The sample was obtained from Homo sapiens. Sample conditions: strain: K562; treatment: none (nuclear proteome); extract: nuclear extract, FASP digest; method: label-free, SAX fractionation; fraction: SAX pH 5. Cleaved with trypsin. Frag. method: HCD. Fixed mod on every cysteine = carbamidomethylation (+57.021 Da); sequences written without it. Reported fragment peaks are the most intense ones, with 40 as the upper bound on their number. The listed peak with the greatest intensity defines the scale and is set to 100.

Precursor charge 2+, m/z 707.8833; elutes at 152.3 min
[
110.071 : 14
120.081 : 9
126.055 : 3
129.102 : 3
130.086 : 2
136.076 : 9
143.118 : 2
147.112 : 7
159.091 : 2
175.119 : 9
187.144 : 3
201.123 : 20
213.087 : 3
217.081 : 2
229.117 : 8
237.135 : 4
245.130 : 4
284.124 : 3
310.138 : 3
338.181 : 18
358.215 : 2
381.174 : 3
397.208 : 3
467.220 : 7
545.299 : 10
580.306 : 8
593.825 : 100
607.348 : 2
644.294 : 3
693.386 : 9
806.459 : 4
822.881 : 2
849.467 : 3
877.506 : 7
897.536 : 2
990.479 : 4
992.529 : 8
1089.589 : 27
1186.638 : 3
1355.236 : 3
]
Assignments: {"175.119": "y1 +R", "338.181": "y2 +Y", "467.220": "y3 +E", "580.306": "y4 +I", "693.386": "y5 +I", "877.506": "y7 +AL", "992.529": "y8 +D", "1089.589": "y9 +P", "545.299": "y9 2+", "1186.638": "y10 +P", "593.825": "y10 2+", "229.117": "b2 +DL", "201.123": "a2", "213.087": "internal PD", "284.124": "internal PDA", "310.138": "internal PPD", "381.174": "internal PPDA", "397.208": "internal PDAL", "136.076": "immonium Y"}
First choice: DLPPDALIIEYR
How sure: 0.99
Runners-up: none close
PTMs: none
Calculated mass: 1413.7504 Da
Organism: Homo sapiens
Order not fixed by the main ion series: D1-L2, A6-L7